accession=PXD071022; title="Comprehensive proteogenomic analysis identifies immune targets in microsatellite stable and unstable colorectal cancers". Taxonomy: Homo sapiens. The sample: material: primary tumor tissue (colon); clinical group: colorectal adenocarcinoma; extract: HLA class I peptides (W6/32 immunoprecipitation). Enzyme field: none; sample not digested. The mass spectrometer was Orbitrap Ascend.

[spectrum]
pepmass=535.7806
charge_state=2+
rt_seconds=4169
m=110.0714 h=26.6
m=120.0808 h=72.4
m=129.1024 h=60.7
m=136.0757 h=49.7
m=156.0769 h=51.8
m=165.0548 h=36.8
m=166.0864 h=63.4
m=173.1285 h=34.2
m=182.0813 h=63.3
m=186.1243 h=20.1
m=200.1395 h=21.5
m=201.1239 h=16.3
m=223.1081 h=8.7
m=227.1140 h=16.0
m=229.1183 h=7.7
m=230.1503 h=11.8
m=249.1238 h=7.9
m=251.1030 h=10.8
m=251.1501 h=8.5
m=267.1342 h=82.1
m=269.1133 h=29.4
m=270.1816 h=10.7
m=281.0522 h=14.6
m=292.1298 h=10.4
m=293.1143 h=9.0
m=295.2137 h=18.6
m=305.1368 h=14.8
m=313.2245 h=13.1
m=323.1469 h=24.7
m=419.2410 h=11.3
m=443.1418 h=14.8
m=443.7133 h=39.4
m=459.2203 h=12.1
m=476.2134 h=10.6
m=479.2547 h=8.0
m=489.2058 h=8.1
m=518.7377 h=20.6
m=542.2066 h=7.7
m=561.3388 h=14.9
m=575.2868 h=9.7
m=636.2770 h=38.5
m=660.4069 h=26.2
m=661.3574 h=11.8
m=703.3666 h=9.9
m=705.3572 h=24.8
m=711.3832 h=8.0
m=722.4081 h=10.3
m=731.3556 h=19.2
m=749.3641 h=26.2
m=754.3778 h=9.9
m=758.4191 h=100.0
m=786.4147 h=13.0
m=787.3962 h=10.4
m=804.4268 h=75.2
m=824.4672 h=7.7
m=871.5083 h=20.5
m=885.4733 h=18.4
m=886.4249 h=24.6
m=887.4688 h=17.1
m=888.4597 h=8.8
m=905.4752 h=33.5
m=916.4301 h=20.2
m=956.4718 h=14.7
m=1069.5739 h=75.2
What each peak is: {"166.09": "y1", "267.13": "y2", "230.15": "b2", "705.36": "b6", "804.43": "b7", "905.48": "b8", "249.12": "y2-H2O", "786.41": "b7-H2O", "787.40": "b7-NH3", "887.47": "b8-H2O", "476.21": "internal FQEA", "120.08": "imm(F)"}
Sequences that fit:
* TKFQEAVTF [0.98]
Formula: C50H75N11O15; Bond coverage: 4 of 8; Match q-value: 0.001; Order not fixed by the main ion series: T1-K2, F3-A6
Probably mixed in: GQHLFDFAH [z=2] - y1 156.08, y2 227.11, b3 323.15, y5 636.28, y6 749.36, y7 886.42, b8 916.43